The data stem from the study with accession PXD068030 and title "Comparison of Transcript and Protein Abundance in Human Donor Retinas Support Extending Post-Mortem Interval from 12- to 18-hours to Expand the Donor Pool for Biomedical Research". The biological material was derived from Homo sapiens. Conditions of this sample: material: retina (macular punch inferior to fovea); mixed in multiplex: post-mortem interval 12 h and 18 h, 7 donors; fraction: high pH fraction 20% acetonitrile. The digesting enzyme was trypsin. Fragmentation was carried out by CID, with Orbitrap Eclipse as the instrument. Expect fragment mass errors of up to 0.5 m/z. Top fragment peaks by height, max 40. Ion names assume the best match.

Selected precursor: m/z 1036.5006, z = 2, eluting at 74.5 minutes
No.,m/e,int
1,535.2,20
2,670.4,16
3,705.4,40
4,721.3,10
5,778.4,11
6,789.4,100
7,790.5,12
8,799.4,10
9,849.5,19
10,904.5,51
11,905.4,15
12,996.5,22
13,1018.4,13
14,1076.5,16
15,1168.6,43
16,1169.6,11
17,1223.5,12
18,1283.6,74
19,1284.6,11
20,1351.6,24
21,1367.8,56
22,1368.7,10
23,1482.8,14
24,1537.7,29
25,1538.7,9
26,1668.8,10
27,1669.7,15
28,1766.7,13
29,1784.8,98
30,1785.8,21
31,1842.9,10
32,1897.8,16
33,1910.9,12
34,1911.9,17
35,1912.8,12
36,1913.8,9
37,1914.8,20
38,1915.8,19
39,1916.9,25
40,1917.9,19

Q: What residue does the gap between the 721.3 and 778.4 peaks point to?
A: Gap of 57.1 observed, consistent with residue mass 57.0 for glycine (G).

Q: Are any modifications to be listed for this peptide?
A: Affirmative: a TMTpro tag on the N-terminus.

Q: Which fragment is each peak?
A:
- y7, 789.4
- b14, 1784.8
- b9, 1283.6
- y8, 904.5
- b8, 1168.6
- y14, 1537.7
- y13, 1351.6
- b6, 996.5
- b14 isotope, 1785.8
- b2, 535.2
- b5, 849.5
- b15, 1897.8
- y10, 1076.5
- b13, 1669.7
- y8 isotope, 905.4
- b14-H2O, 1766.7
- y7 isotope, 790.5
- y11, 1223.5
- b9 isotope, 1284.6
- b8 isotope, 1169.6
- b4, 778.4
- b3, 721.3
- y14 isotope, 1538.7

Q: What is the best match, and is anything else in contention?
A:
#1 [TMTpro]-TEWGAFGDDGSLEDIR (confidence 99%)